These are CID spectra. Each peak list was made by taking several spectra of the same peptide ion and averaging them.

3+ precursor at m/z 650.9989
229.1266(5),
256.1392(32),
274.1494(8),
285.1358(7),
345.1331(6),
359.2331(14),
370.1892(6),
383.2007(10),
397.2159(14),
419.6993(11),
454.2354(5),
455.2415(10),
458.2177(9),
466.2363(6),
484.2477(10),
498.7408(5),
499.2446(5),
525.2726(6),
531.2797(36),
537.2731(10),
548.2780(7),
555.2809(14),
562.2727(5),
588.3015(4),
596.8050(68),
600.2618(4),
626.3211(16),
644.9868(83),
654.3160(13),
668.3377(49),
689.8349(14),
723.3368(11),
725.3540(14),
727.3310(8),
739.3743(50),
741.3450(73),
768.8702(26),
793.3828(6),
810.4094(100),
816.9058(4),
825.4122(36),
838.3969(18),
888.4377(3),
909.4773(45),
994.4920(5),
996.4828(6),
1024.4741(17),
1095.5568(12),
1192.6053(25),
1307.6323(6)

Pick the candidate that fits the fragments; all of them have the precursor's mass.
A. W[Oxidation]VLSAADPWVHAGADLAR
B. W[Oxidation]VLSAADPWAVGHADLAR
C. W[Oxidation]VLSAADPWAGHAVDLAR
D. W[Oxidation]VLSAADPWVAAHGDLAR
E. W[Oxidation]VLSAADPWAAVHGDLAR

D.

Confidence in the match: 99%
Ions assigned:
  229.1266 y2-NH3
  274.1494 a2
  345.1331 int SAAD
  359.2331 y3
  370.1892 y7²⁺
  383.2007 int PWV
  397.2159 b3-H2O
  454.2354 int PWVA
  455.2415 y9²⁺
  484.2477 b4-H2O
  525.2726 int PWVAA
  531.2797 y5
  548.2780 y10²⁺
  555.2809 b5-H2O
  596.8050 y11²⁺
  626.3211 b6-H2O
  644.9868 prec-H2O³⁺
  654.3160 y12²⁺
  668.3377 y6
  689.8349 y13²⁺
  725.3540 y14²⁺
  739.3743 y7
  741.3450 b7-H2O
  768.8702 y15²⁺
  793.3828 y8-NH3
  810.4094 y8
  816.9058 y16-NH3²⁺
  825.4122 y16²⁺
  838.3969 b8-H2O
  909.4773 y9
  1024.4741 b9-H2O
  1095.5568 y10
  1192.6053 y11
  1307.6323 y12